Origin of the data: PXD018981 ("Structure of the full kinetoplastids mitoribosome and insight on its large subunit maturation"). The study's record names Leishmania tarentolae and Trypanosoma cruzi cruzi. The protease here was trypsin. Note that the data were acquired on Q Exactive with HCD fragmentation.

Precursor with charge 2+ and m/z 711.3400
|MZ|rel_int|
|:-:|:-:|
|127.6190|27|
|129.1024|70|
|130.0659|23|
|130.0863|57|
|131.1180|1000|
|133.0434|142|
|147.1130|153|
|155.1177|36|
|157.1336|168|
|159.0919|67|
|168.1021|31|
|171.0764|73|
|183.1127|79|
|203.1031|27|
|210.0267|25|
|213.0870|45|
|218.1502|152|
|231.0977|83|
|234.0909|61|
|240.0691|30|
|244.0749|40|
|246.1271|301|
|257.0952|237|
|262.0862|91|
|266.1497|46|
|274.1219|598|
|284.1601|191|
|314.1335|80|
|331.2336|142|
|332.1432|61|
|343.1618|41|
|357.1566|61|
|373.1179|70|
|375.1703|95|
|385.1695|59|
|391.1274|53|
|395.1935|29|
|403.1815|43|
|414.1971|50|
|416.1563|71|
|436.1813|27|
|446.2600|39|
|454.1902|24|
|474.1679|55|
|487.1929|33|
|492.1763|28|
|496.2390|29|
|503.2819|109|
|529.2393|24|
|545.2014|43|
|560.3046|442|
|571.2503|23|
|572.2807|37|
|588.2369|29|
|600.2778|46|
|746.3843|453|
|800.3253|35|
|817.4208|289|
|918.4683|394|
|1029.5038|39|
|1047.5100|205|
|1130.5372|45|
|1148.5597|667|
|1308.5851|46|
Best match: LC[+57.0215]TETAWGGDLAK
Estimated confidence: near certain, 99%
Elemental formula: C61H96N16O21S; Precursor mass error: -0.2 ppm; Intensity explained: 68%; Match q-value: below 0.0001
Ions assigned:
* 1148.5597 = y11
* 274.1219 = b2
* 746.3843 = y7
* 560.3046 = y6
* 918.4683 = y9
* 246.1271 = a2
* 817.4208 = y8
* 1047.5100 = y10
* 147.1130 = y1
* 218.1502 = y2
* 133.0434 = immonium C(cam)
* 331.2336 = y3
* 503.2819 = y5
* 375.1703 = b3
* 262.0862 = C[+57.0215]T internal
* 231.0977 = TE internal
* 314.1335 = TET-H2O internal
* 416.1563 = WGGD internal
* 129.1024 = y1-H2O
* 373.1179 = C[+57.0215]TE-H2O internal
* 159.0919 = immonium W
* 357.1566 = b3-H2O
* 332.1432 = TET internal
* 234.0909 = C[+57.0215]T-CO internal
* 130.0863 = y1-NH3
* 391.1274 = C[+57.0215]TE internal
* 1308.5851 = y12
* 213.0870 = TE-H2O internal
* 403.1815 = TETA internal
* 343.1618 = GGDL internal
* 244.0749 = C[+57.0215]T-H2O internal
* 1029.5038 = y10-H2O
* 446.2600 = y4
* 492.1763 = C[+57.0215]TET internal
* 203.1031 = TE-CO internal